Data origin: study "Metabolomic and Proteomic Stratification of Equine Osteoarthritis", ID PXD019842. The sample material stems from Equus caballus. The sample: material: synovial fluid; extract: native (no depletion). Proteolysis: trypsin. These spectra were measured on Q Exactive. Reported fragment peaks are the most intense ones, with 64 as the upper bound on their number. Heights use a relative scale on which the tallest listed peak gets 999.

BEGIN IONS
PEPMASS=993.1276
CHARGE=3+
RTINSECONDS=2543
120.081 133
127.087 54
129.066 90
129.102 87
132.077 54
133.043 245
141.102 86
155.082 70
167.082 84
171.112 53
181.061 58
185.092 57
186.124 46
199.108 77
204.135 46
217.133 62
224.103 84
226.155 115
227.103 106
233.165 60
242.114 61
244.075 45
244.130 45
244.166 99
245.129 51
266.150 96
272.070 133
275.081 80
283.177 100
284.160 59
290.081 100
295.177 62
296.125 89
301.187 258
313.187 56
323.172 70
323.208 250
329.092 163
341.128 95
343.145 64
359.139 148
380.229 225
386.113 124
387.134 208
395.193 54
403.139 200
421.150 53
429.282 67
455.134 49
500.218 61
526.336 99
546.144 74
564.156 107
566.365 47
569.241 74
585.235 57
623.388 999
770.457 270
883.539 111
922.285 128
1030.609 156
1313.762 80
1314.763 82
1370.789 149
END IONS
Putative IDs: {"EC[Carbamidomethyl]GGC[Carbamidomethyl]PTC[Carbamidomethyl]PEC[Carbamidomethyl]LSVGPSVFIFPPKPK[Carbamidomethyl]": 0.35, "anything else": 0.65}
Annotated peaks:
120.081 → imm(F)
127.087 → internal GP-CO
133.043 → imm(C(cam))
155.082 → internal GP
167.082 → internal PS-H2O
171.112 → internal PT-CO
185.092 → internal PS
186.124 → y1-H2O+
199.108 → internal PT
204.135 → y1+
217.133 → internal FP-CO
224.103 → internal GPS-H2O
226.155 → internal PK
227.103 → internal PE
242.114 → internal GPS
244.130 → internal SVG
245.129 → internal FP
272.070 → b2-H2O+
275.081 → internal C[Carbamidomethyl]GG
283.177 → y2-H2O+
284.160 → y2-NH3+
290.081 → b2+
301.187 → y2+
323.208 → internal PPK
329.092 → b3-H2O+
341.128 → internal C[Carbamidomethyl]PT-H2O
359.139 → internal C[Carbamidomethyl]PT
386.113 → b4-H2O+
387.134 → internal C[Carbamidomethyl]PE
429.282 → y3+
500.218 → internal PEC[Carbamidomethyl]L
526.336 → y4+
546.144 → b5-H2O+
564.156 → b5+
585.235 → internal PTC[Carbamidomethyl]PE
623.388 → y5+
770.457 → y6+
883.539 → y7+
922.285 → b8+
1030.609 → y8+
1313.762 → y11+
1314.763 → y11+ isotope
1370.789 → y12+